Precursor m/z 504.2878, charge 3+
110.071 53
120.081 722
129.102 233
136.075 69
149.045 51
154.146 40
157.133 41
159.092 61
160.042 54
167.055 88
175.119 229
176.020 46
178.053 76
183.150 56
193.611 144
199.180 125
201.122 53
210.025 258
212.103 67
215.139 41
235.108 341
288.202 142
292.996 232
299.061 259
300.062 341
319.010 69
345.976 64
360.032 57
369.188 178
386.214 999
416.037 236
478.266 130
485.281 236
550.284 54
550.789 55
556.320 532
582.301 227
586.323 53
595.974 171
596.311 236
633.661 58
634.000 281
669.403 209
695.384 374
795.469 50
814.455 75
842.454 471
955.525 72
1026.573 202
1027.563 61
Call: GVRPGDLFLAVPGGR [0.99]
PTMs: none | Chemical formula: C68H111N21O18 | Explained intensity: 58% | Source protein: UDP-N-acetylmuramoyl-L-alanyl-D-glutamate--2,6-diaminopimelate ligase (murE, Q59650) | Location: 27-41 | Protein's organism: Pseudomonas aeruginosa | Observed mass: 1509.842 Da | Stretches of unproven order: G1-D6, P12-G14
Marked peaks:
ion	m/z
y1	175.119
y4	386.214
y4++	193.611
y5	485.281
y6	556.320
y7	669.403
b6	582.301
b7	695.384
b8	842.454
b9	955.525
b9++	478.266
b10	1026.573
y4-NH3	369.188
y10-NH3	1027.563
a2	129.102
a8	814.455
internal PGG	212.103
F immonium	120.081

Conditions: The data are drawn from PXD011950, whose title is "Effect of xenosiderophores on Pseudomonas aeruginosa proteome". The sample was obtained from Pseudomonas aeruginosa PAO1. The sample: strain: PAO1; material: cell lysate; medium: iron-starvation medium. Digestion of the proteins employed trypsin. Spectra from Q Exactive.